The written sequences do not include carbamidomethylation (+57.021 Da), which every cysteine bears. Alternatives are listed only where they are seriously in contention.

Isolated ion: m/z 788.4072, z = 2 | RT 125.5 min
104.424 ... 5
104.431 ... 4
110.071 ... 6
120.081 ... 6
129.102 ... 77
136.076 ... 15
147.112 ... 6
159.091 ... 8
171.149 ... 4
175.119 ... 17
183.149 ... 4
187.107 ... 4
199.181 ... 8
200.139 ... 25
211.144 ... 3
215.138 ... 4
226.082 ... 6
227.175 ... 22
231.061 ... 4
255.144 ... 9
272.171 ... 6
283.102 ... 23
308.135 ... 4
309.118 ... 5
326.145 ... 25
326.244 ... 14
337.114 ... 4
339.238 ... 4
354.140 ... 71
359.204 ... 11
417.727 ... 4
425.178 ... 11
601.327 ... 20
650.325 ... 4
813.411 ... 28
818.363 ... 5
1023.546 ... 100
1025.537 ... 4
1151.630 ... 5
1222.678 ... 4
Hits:
1. [Gln->pyro-Glu]-QNGAAKPLPDLESPR - confident
Monoisotopic mass: 1574.8053 Da
Error: -3.4 ppm
Share of listed intensity explained: 64%
Bonds covered: 11 of 14
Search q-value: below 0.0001
From protein: Nitrite/sulfite reductase, 4Fe-4S iron-sulfur cluster-binding domain protein (L490_0144, A0ABR4RL92)
Position in protein: 491-505
Order not fixed by the main ion series: Q1-N2, P9-D10, L11-E12
What each peak is: 175.119 (y_1), 183.149 (int(PL-CO)), 200.139 (int(AK)), 211.144 (int(PL)), 226.082 (b_2), 255.144 (y_2-NH3), 272.171 (y_2), 283.102 (b_3), 326.145 (a_4), 337.114 (b_4-NH3), 339.238 (int(KPL)), 354.140 (b_4), 359.204 (y_3), 425.178 (b_5), 601.327 (y_5), 650.325 (b_7), 813.411 (y_7), 1023.546 (y_9), 1151.630 (y_10), 1222.678 (y_11)

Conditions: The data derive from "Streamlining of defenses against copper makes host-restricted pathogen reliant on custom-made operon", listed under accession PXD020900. Source species: Bordetella bronchiseptica. Sample details: material: cells; medium: Stainer-Scholte medium. The proteins had been digested by trypsin. Instrument = Q Exactive.